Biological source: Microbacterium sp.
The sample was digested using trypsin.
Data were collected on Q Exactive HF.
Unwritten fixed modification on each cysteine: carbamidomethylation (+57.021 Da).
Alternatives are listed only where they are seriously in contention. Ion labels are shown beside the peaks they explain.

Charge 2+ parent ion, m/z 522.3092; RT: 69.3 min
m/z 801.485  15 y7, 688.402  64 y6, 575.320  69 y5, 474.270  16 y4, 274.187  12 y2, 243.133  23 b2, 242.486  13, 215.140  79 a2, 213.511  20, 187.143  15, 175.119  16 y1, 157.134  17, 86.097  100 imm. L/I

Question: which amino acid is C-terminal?
Arginine (R)

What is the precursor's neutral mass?
Neutral mass = 2 × (m/z − 1.00728) = 1042.604 Da.

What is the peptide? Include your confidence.
ELLLTAEVR, 0.99

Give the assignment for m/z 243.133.
m/z 243.133 is identified as b2, representing the first 2 residues (EL), charge 1+.

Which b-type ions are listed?
b2.